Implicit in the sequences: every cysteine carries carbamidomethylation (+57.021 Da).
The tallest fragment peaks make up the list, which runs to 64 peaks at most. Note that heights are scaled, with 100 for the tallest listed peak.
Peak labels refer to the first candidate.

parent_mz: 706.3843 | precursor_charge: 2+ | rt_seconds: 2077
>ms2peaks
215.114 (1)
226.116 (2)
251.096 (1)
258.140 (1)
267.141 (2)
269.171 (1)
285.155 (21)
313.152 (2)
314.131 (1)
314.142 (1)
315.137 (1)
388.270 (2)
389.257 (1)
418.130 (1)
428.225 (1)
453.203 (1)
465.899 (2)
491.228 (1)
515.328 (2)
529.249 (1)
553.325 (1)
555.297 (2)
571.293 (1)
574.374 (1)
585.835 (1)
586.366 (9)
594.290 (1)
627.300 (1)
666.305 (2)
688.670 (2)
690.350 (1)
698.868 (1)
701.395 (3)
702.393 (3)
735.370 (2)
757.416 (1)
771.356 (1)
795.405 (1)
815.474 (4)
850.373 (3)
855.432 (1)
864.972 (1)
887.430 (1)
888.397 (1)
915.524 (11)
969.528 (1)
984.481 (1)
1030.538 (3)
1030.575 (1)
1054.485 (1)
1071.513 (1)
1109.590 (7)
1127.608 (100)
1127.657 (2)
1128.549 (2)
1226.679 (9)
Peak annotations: 515.328 = y4, 586.366 = y5, 701.395 = y6, 915.524 = y8, 1030.538 = y9, 1127.608 = y10, 1226.679 = y11, 285.155 = b3, 1109.590 = y10-H2O, 555.297 = y10-H2O++, 267.141 = b3-H2O
Candidate: NAVPDTLDAQIVR, probability 99%
Modified residues: none
Calculated monoisotopic mass: 1410.7467 Da
Bond coverage: 7 of 12
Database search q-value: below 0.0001
Protein: Glutamate synthase [NADPH] large chain (gltB, A0A0H3CDU5)
Organism: Caulobacter vibrioides
Observed mass: 1410.754 Da
Order taken from the database: N1-A2, T6-L7, Q10-R13

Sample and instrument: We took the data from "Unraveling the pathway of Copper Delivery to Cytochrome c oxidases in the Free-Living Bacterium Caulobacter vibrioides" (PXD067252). The sample comes from Caulobacter vibrioides NA1000. Recorded for this sample: strain: NA1000; material: whole cells. Proteins were digested with trypsin. Measured on timsTOF Pro.